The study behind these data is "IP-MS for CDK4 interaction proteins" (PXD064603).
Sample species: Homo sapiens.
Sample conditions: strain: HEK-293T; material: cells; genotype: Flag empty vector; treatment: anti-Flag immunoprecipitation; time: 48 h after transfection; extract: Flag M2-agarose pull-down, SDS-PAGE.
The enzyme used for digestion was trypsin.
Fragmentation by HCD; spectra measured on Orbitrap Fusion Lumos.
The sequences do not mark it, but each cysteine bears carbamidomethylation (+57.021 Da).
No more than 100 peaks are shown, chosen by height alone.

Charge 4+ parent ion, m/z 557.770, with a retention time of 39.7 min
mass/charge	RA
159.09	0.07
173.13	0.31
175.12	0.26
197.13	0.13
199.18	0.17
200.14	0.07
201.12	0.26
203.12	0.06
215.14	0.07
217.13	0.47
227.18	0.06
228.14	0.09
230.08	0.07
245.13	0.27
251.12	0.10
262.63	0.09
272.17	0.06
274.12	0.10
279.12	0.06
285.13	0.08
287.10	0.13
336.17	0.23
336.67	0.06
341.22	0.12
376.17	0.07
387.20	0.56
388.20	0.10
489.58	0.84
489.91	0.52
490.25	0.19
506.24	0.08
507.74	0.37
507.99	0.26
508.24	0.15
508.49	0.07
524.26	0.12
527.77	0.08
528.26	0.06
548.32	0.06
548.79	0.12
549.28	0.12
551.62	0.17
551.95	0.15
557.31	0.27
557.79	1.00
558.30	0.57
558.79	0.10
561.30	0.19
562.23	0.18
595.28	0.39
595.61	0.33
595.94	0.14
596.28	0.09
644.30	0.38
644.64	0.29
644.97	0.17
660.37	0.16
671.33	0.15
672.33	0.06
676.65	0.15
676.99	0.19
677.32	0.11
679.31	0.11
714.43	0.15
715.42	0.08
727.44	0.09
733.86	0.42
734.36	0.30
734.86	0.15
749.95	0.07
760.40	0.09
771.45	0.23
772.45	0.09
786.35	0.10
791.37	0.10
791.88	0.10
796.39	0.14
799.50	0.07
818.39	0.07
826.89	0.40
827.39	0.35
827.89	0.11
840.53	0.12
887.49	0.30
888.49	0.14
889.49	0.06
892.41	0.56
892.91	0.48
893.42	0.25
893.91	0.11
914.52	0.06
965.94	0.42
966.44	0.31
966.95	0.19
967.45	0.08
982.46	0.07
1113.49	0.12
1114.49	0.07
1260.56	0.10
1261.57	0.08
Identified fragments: 175.12 = y1 +R | 387.20 = y3 +PD | 524.26 = y4 +H | 262.63 = y4(2+) | 671.33 = y5 +F | 336.17 = y5(2+) | 786.35 = y6 +D | 506.24 = y8(2+) +PQ | 733.86 = y12(2+) | 489.58 = y12(3+) | 791.37 = y13(2+) +D | 826.89 = y14(2+) +A | 892.41 = y15(2+) +M | 595.28 = y15(3+) | 965.94 = y16(2+) +F | 644.30 = y16(3+) | 676.65 = y17(3+) +P | 507.74 = y17(4+) | 201.12 = b2 +LS | 818.39 = y14-NH3(2+) | 173.13 = a2 | 217.13 = int PF-CO | 245.13 = int PF | 251.12 = int FM-CO | 279.12 = int FM | 285.13 = int FH | 376.17 = int PFM | 562.23 = int PFMAD | 336.67 = y5(2+)+i | 388.20 = y3+i | 489.91 = y12(3+)+i | 490.25 = y12(3+)+2i | 507.99 = y17(4+)+i | 508.24 = y17(4+)+2i | 508.49 = y17(4+)+3i | 595.61 = y15(3+)+i | 595.94 = y15(3+)+2i | 596.28 = y15(3+)+3i | 644.64 = y16(3+)+i | 644.97 = y16(3+)+2i | 672.33 = y5+i | 676.99 = y17(3+)+i | 677.32 = y17(3+)+2i | 734.36 = y12(2+)+i | 734.86 = y12(2+)+2i | 791.88 = y13(2+)+i | 827.39 = y14(2+)+i | 827.89 = y14(2+)+2i | 892.91 = y15(2+)+i | 893.42 = y15(2+)+2i | 893.91 = y15(2+)+3i | 966.44 = y16(2+)+i | 966.95 = y16(2+)+2i | 967.45 = y16(2+)+3i
Interpretation: LSPFMADIRDAPQDFHPDR, probability 99%
Calculated mass: 2227.0480 Da | Bond coverage: 12 of 18 | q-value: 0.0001 | From protein: Filamin-A (FLNA, P21333) | Organism: Homo sapiens | Order taken from the database: L1-S2, I8-A11, P12-Q13, P17-D18